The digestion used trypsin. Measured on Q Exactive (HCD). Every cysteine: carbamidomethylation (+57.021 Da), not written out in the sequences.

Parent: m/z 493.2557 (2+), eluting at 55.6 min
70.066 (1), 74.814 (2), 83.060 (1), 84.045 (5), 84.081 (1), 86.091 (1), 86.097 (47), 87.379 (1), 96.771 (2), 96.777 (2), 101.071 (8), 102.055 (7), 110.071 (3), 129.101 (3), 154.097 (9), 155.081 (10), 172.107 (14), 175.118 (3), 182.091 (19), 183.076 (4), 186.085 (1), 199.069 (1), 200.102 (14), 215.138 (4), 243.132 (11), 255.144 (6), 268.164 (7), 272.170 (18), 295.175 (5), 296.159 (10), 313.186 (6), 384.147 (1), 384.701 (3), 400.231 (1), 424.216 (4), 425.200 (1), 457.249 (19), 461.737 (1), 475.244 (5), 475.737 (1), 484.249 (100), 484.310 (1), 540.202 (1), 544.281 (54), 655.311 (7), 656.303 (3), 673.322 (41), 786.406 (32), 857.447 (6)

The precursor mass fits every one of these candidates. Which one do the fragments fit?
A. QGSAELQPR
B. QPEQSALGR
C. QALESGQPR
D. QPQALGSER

Select C (QALESGQPR).

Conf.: 0.99
Fragment assignments: 70.066 (immonium P), 84.045 (immonium E-H2O), 86.097 (immonium L/I), 101.071 (a1), 102.055 (immonium E), 172.107 (a2), 175.118 (y1), 182.091 (b2-H2O), 183.076 (b2-NH3), 186.085 (GQ internal), 200.102 (b2), 215.138 (LE-CO internal), 243.132 (LE internal), 255.144 (y2-NH3), 272.170 (y2), 295.175 (b3-H2O), 296.159 (b3-NH3), 313.186 (b3), 384.701 (y7-H2O^2+), 400.231 (y3), 424.216 (b4-H2O), 425.200 (b4-NH3), 457.249 (y4), 484.249 (precursor-H2O^2+), 544.281 (y5), 655.311 (y6-H2O), 656.303 (y6-NH3), 673.322 (y6), 786.406 (y7), 857.447 (y8)